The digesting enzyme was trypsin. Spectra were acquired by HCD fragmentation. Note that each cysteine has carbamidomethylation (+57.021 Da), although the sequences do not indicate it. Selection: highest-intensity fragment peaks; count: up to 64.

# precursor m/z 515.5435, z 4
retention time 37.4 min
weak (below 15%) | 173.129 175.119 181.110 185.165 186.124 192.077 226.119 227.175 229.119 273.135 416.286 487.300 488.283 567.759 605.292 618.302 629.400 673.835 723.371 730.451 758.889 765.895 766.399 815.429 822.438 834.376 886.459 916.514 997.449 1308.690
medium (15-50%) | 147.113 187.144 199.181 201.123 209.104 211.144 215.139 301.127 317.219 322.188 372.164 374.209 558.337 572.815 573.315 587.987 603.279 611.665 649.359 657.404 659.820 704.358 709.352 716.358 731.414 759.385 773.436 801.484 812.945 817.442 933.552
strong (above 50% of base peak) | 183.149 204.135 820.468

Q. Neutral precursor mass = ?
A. 2058.145 Da, where the mass equals 4 times (m/z − 1.00728).

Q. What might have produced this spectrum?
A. LLAHYHDNVRPDIVVLGK
Match probability: 0.99

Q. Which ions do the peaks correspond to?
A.
y(1)	147.113
y(2)	204.135
y(3)	317.219
y(4)	416.286
y(13)(2+)	731.414
y(14)(2+)	812.945
y(15)(3+)	587.987
y(16)(3+)	611.665
y(17)(3+)	649.359
b(2)	227.175
b(12)(2+)	716.358
b(14)(2+)	822.438
y(2)-H2O	186.124
a(2)	199.181
internal LAH	322.188
internal AHY	372.164

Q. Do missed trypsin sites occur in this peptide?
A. Zero.

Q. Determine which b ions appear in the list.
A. b2, b12 and b14.